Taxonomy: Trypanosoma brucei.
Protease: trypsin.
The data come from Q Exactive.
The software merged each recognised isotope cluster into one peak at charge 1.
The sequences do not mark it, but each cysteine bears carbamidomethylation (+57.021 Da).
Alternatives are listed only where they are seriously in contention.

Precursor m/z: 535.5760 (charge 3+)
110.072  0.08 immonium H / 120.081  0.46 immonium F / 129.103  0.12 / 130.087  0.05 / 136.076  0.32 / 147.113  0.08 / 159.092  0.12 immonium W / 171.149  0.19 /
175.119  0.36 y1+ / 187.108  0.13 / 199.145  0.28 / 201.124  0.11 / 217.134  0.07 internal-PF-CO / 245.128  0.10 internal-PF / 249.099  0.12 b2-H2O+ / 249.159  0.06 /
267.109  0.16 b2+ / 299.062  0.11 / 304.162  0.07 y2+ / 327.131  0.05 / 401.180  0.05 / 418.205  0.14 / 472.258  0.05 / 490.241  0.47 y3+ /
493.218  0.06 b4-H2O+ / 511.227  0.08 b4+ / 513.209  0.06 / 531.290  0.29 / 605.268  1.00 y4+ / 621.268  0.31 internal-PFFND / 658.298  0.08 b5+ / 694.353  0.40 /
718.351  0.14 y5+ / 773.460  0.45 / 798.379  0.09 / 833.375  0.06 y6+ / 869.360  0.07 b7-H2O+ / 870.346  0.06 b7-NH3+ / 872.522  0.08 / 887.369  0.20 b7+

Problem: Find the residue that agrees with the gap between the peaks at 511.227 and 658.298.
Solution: The residue mass of phenylalanine (F) is 147.068, which matches the gap of 147.071.

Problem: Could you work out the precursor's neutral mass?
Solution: Take the m/z, subtract 1.00728, multiply what remains by 3, and you get 1603.706 Da.

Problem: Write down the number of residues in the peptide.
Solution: 12 residues long.

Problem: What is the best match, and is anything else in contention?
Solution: EHPFFNDIDWER
Confidence: near certain
Other contenders: none found

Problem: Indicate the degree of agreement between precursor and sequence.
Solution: Calc. m/z 535.5758, error +0.4 ppm.

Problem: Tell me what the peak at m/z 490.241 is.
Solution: m/z 490.241 is due to y3+, that is, the last 3 residues (WER), charge 1+.

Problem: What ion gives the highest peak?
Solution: Ion y4+ is the peak at m/z 605.268: the last 4 residues (DWER), charge 1+.

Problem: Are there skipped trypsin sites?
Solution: Zero.